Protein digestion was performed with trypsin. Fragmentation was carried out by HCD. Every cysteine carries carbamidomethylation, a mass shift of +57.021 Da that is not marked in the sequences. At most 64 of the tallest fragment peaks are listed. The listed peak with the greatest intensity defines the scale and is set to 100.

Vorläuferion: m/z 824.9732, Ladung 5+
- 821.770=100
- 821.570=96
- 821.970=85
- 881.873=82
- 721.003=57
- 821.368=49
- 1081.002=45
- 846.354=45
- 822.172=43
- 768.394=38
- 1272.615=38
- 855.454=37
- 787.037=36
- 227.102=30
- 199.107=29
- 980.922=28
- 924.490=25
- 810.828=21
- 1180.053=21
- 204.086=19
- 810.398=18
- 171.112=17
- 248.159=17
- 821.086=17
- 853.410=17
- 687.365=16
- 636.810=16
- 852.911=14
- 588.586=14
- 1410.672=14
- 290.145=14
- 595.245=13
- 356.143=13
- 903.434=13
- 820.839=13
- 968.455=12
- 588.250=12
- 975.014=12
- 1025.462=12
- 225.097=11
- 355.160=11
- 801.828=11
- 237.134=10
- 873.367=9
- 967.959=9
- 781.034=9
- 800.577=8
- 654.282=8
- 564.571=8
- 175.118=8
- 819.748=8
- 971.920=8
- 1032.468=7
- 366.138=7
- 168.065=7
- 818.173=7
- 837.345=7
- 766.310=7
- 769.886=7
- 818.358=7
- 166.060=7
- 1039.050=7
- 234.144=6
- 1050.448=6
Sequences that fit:
  HSDSPAPSAEAHCTTAAAPTPEETGDFLPSEQRPSQDTK [90%]
Intensity explained: 75%; Bond coverage: 13 of 38; Measured neutral mass: 4119.830 Da; Order not shown by the fragments: H1-S2, D3-A6, P7-A11, H12-A16, P19-T20, G25-L28, P29-D37, T38-K39
What each peak is:
m/z 248.159: y2
m/z 1272.615: y11
m/z 636.810: y11 2+
m/z 852.911: y15 2+
m/z 903.434: y16 2+
m/z 967.959: y17 2+
m/z 1032.468: y18 2+
m/z 1081.002: y19 2+
m/z 721.003: y19 3+
m/z 1180.053: y21 2+
m/z 787.037: y21 3+
m/z 225.097: b2
m/z 595.245: b6
m/z 1050.448: b11
m/z 810.828: b16 2+
m/z 846.354: b17 2+
m/z 564.571: b17 3+
m/z 881.873: b18 2+
m/z 588.250: b18 3+
m/z 980.922: b20 2+
m/z 654.282: b20 3+
m/z 766.310: b15-H2O 2+
m/z 801.828: b16-H2O 2+
m/z 837.345: b17-H2O 2+
m/z 971.920: b20-H2O 2+
m/z 821.368: precursor-H2O 5+
m/z 821.570: precursor-NH3 5+
m/z 171.112: internal PT-CO
m/z 199.107: internal PT
m/z 227.102: internal PE
m/z 356.143: internal PEE
m/z 588.586: b18 3+ isotope
m/z 821.770: precursor-NH3 5+ isotope
m/z 821.970: precursor-NH3 5+ 2nd isotope
m/z 822.172: precursor-NH3 5+ 3rd isotope
m/z 853.410: y15 2+ isotope
m/z 968.455: y17 2+ isotope